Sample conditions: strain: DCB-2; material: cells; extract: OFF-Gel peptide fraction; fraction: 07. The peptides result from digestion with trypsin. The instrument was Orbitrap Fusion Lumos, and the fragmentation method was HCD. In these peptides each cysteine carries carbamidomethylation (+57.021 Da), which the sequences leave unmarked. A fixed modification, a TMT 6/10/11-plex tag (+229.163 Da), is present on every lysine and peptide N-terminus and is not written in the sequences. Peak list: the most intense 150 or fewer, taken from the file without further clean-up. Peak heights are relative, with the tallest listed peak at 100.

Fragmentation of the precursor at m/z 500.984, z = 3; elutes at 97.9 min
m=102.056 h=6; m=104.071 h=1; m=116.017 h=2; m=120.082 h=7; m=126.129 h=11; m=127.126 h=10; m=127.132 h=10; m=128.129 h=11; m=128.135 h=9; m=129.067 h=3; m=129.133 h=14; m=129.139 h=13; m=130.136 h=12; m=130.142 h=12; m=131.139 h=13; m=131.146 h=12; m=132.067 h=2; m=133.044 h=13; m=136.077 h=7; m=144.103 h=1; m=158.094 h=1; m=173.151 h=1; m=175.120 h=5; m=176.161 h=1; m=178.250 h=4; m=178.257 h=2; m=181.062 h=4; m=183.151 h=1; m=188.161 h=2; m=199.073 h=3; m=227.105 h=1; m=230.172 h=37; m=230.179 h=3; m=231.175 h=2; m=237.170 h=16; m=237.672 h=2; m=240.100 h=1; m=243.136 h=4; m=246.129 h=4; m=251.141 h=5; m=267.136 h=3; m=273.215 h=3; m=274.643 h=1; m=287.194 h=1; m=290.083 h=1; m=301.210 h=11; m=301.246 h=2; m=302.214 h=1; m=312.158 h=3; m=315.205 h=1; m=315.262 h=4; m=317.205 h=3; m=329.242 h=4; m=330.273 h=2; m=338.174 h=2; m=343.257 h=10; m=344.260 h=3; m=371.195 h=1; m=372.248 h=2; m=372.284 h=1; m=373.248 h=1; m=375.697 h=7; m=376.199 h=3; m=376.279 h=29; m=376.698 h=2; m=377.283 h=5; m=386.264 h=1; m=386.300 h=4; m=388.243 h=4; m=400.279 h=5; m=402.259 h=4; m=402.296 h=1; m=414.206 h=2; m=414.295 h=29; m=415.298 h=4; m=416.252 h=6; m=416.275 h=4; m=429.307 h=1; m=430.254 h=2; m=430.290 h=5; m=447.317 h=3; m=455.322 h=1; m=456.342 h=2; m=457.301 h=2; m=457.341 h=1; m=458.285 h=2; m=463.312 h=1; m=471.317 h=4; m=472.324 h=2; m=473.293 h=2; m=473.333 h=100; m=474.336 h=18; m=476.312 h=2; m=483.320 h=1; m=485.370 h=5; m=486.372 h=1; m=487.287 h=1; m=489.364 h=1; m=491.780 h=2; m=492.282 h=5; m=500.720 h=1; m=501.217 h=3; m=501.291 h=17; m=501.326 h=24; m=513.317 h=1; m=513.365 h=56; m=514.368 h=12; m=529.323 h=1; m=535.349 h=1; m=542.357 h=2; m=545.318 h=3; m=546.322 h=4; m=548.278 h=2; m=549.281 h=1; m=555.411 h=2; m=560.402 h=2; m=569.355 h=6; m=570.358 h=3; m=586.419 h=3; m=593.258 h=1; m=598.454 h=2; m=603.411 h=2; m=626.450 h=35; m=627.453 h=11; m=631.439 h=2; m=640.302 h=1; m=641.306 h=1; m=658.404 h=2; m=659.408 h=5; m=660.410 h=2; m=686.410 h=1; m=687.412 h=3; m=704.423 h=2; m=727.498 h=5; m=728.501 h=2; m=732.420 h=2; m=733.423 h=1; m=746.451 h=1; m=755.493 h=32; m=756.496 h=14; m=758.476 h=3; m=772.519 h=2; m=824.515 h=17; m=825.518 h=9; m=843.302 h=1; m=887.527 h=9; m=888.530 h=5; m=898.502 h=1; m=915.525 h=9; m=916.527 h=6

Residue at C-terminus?
That is lysine (K).

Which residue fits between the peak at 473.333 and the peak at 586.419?
They sit 113.086 apart, and that matches leucine or isoleucine (L/I) (residue mass 113.084).

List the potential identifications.
  ALVLECIPK | very high, 99%

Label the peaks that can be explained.
102.056 immonium E, 126.129 reporter ion, 127.126 reporter ion, 127.132 reporter ion, 128.129 reporter ion, 128.135 reporter ion, 129.133 reporter ion, 129.139 reporter ion, 130.136 reporter ion, 130.142 reporter ion, 131.139 reporter ion, 131.146 reporter ion, 133.044 immonium C(cam), 230.172 intact tag, 231.175 intact tag iso1, 237.170 y2++, 237.672 y2++ iso1, 243.136 int LE, 273.215 a1, 290.083 int EC, 301.210 b1, 302.214 b1 iso1, 376.279 y1, 377.283 y1 iso1, 386.300 a2, 414.295 b2, 415.298 b2 iso1, 455.322 y2-H2O, 473.333 y2, 474.336 y2 iso1, 485.370 a3, 486.372 a3 iso1, 513.365 b3, 514.368 b3 iso1, 586.419 y3, 598.454 a4, 626.450 b4, 627.453 b4 iso1, 727.498 a5, 728.501 a5 iso1, 746.451 y4, 755.493 b5, 756.496 b5 iso1, 887.527 a6, 888.530 a6 iso1, 915.525 b6, 916.527 b6 iso1